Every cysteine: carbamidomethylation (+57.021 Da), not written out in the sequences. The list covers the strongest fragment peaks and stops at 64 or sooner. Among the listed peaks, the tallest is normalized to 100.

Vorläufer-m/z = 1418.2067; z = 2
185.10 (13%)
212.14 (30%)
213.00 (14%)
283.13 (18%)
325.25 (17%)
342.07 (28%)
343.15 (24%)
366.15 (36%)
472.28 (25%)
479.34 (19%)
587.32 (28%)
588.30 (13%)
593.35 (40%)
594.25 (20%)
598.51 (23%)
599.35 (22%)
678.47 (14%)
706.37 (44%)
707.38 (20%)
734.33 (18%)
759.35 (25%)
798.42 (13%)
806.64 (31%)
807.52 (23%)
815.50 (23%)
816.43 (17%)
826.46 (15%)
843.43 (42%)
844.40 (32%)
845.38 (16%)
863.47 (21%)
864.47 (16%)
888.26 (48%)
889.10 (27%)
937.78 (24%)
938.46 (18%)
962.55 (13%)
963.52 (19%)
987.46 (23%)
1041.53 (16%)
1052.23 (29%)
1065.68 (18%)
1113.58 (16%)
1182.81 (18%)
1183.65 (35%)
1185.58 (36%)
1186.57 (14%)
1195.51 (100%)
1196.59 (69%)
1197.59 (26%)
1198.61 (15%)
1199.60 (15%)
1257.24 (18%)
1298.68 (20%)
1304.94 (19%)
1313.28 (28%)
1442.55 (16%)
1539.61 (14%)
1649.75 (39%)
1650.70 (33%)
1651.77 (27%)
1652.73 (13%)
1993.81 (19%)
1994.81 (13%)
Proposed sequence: VEHINLHPELDGQEYVVEFDFLGK(+8.01)
P(correct): 0.99
Modifications: a heavy SILAC label on K24; Elemental formula: C124[13C]6H191N29[15N]2O40; Calculated monoisotopic mass: 2834.4007 Da; Matched intensity: 32%; Bond coverage: 13 of 23; From protein: DNA topoisomerase 1 (TOP1, P11387); Protein positions: 509-532; Species: Homo sapiens; Precursor neutral mass: 2834.399 Da
Annotation:
y2 212.14
y3 325.25
b3 366.15
y4 472.28
b4 479.34
y5 587.32
y5 isotope 588.30
b5 593.35
b5 isotope 594.25
a6 678.47
b6 706.37
b6 isotope 707.38
y6 734.33
b14^2+ 806.64
a7 815.50
b7-NH3 826.46
b7 843.43
y7 863.47
y8 962.55
a9 1041.53
y18^2+ 1065.68

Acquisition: Source species: Homo sapiens. The experiment used Orbitrap Fusion as its mass spectrometer. Expect fragment mass errors of up to 0.5 m/z.